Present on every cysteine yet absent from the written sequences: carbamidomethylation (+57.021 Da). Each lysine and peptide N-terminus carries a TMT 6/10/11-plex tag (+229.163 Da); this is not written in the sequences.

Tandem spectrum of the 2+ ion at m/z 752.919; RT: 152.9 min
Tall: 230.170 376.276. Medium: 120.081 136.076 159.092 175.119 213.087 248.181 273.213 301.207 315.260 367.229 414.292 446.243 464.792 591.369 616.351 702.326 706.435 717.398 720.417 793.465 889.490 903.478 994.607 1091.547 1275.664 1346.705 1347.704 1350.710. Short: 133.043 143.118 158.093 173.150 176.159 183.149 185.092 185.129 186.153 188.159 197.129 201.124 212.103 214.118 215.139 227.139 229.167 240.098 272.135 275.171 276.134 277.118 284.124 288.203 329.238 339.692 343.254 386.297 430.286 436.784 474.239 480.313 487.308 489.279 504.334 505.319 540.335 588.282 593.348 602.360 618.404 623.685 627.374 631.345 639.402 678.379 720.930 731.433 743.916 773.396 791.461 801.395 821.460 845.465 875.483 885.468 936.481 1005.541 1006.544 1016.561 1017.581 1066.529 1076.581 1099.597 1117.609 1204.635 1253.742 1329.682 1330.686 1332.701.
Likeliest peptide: AISDTWLTVNR - confident, 99%
Modifications: only the fixed ones; Chemical formula: C64[13C]4H110N17[15N]O20; Theoretical neutral mass: 1503.8248 Da; Cleavages seen: 8 of 10; Organism: Homo sapiens; Neutral mass: 1503.823 Da; Stretches of unproven order: S3-D4, V9-N10
What each peak is:
230.170,cleaved tag
889.490,y7
616.351,b4
301.207,b1
717.398,b5
175.119,y1
903.478,b6
273.213,a1
159.092,W immonium
1091.547,y9
414.292,b2
158.093,y1-NH3
1204.635,y10
272.135,y2-NH3
885.468,b6-H2O
1016.561,b7
386.297,a2
875.483,a6
743.916,precursor-H2O^2
489.279,y4
1117.609,b8
1099.597,b8-H2O
602.360,y5

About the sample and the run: Organism(s): Homo sapiens. The proteins were cleaved with trypsin. Precursors were fragmented using HCD; instrument: Q Exactive.